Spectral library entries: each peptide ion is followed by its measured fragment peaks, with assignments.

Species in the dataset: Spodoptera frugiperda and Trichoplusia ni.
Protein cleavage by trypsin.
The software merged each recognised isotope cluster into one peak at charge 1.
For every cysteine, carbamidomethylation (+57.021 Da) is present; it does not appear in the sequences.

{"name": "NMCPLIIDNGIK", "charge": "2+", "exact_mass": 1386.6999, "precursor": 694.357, "masses": [120.0809,125.0718,127.0636,133.0430,136.0758,147.1129,159.0914,170.0927,175.1182,183.1500,198.0066,211.1442,212.6956,218.0957,225.1545,229.0649,246.0911,249.1238,263.1195,297.1025,302.0657,324.2293,334.1424,347.0873,371.1256,371.1749,389.0965,390.2066,406.1206,412.2599,431.2668,437.2381,492.3070,546.2881,552.3454,616.3497,659.3711,666.3938,706.3832,715.4211,772.4566,825.5782,885.5424,886.5328,951.3854,965.5771,982.5954,1142.6208], "heights": [9,2,2,27,4,4,3,17,3,4,2,10,2,20,2,2,16,3,3,3,2,4,2,2,2,12,3,2,27,3,13,4,3,12,3,4,30,2,3,9,25,2,4,3,16,3,100,30], "annotation": ["","","","immonium C(cam)","","y1","","","","int PL-CO","","int PL","","a2","","b2-NH3","b2","","","","","int PLI","","","","int CPL","b3-NH3","","b3","","y4","","","y5","","","y6","","","","y7","","y8","","","y9-NH3","y9","y10"]}
Match probability: 99%

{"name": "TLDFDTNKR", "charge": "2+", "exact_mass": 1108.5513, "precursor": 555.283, "masses": [120.0808,129.1026,136.0755,143.1179,147.1131,157.1338,169.1328,173.1285,175.1190,185.1282,187.1443,199.1803,201.1232,215.1393,218.1501,229.1182,235.1077,263.1031,267.1084,312.1549,330.1662,377.7205,388.2573,417.2581,498.7838,501.3400,518.3043,616.3073,617.3777,633.3324,739.8860,754.4331,780.4009,792.3853,794.4526,877.4199,878.4056,883.4849,895.4274,980.5297,1008.5103,1009.5012,1091.5454,1109.5511,1549.7999], "heights": [1,3,1,2,2,2,1,2,5,1,53,1,1,11,1,2,3,1,1,1,8,2,2,2,1,1,13,1,7,15,3,3,34,1,2,3,4,2,100,2,12,1,3,19,3], "annotation": ["immonium F","","","","","","","","y1","","a2","","int LD-CO","b2","","int LD","int DF-CO","int DF","","b3-H2O","b3","","","y3","","","y4","y5-NH3","","y5","","","y6","","","y7-H2O","y7-NH3","","y7","","y8","","","",""]}
Match probability: 99%